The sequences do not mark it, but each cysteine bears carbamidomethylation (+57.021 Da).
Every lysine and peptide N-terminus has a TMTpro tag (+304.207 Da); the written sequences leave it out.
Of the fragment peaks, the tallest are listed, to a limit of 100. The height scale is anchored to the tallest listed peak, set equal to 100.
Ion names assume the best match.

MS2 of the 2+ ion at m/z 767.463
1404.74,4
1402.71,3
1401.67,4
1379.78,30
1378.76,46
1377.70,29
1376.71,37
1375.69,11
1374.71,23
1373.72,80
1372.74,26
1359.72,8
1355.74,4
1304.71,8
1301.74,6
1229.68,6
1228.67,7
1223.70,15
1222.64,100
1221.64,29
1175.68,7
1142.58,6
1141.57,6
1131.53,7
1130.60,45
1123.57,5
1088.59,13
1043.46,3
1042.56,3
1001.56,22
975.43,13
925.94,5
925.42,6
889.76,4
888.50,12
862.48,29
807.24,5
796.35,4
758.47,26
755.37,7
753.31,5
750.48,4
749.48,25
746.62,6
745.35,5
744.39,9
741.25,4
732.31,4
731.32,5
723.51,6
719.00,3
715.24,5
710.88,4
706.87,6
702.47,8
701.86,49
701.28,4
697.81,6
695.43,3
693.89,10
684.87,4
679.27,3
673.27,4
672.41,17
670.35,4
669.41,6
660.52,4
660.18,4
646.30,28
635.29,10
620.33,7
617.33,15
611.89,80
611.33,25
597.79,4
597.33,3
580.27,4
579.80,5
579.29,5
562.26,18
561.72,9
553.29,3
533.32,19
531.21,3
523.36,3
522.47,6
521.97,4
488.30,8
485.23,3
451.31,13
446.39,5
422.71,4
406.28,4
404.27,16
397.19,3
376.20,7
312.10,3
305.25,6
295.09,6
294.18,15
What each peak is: 446.39 -> y4 | 672.41 -> y6 | 888.50 -> y8 | 1001.56 -> y9 | 1130.60 -> y10 | 404.27 -> b1 | 533.32 -> b2 | 646.30 -> b3 | 862.48 -> b5 | 975.43 -> b6 | 1088.59 -> b7 | 1175.68 -> b8 | 1359.72 -> b10 | 1228.67 -> b9-H2O | 376.20 -> a1 | 758.47 -> prec-H2O++ | 673.27 -> y6 M+1 | 1131.53 -> y10 M+1 | 1229.68 -> b9-H2O M+1
Proposed peptide: VELSELLSALR 0.99
Modifications: only the fixed ones | Molecular formula: C62[13C]7H121N15[15N]2O21 | Monoisotopic mass: 1532.9098 Da | Matched intensity: 23% | Cleavages seen: 8 of 10 | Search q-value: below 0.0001 | Protein match: Putative cytochrome P450 hydroxylase (KY5_0655c, A0A291Q2C3) | Protein's organism: Streptomyces formicae | Order not shown by the fragments: S4-E5, A9-L10

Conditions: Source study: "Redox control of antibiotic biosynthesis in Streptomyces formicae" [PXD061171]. The material is from Streptomyces formicae. Sample details: material: whole-cell biomass; medium: SFM agar; time: 5 days growth. The enzyme used for digestion was trypsin. MS2 spectra: CID, acquired on Orbitrap Eclipse. MS2 resolution: low (0.5 m/z tolerance).